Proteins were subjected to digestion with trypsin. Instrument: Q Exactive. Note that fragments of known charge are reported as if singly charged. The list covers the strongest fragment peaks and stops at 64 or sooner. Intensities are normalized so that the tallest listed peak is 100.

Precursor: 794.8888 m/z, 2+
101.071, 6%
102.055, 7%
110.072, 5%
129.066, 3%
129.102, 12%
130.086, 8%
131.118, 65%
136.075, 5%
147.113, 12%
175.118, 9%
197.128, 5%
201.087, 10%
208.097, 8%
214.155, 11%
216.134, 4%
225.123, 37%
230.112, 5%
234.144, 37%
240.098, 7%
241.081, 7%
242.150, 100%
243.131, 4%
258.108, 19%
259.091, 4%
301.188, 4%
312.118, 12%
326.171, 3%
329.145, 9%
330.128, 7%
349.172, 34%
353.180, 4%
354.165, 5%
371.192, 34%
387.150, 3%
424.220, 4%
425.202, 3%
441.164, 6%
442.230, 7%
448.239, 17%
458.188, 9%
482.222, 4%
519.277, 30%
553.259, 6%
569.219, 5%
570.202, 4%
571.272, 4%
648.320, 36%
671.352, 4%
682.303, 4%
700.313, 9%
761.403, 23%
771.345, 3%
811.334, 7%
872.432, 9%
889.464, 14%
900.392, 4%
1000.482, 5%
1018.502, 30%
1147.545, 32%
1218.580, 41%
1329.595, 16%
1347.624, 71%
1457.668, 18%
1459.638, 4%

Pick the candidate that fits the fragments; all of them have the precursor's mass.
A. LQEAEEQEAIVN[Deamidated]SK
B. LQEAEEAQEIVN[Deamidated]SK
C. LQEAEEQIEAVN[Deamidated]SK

Option C, LQEAEEQIEAVN[Deamidated]SK. Matches among the b and y ions: 15 for A, 15 for B and 17 for C.

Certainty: 99%
Peak identities: b2 = 242.15 | y12 = 1347.62 | y11 = 1218.58 | b2-NH3 = 225.12 | y2 = 234.14 | y6 = 648.32 | b3 = 371.19 | y3 = 349.17 | y10 = 1147.55 | y5 = 519.28 | y9 = 1018.50 | y7 = 761.40 | internal QE = 258.11 | y13-H2O = 1457.67 | y4 = 448.24 | y8 = 889.46 | y1-H2O = 129.10 | internal EAE-H2O = 312.12 | y1 = 147.11 | a2 = 214.16 | internal EA = 201.09 | internal QEA = 329.15 | b6 = 700.31 | y8-NH3 = 872.43 | internal QEAE = 458.19 | y1-NH3 = 130.09 | internal EAE = 330.13 | internal EE-H2O = 241.08 | imm E = 102.06 | internal QE-H2O = 240.10 | b4 = 442.23 | imm Q = 101.07 | b5-H2O = 553.26 | b3-NH3 = 354.17 | internal QE-CO = 230.11 | b3-H2O = 353.18 | b5 = 571.27 | y2-H2O = 216.13 | b6-H2O = 682.30 | internal EE = 259.09 | b4-H2O = 424.22 | b4-NH3 = 425.20 | internal EEQ = 387.15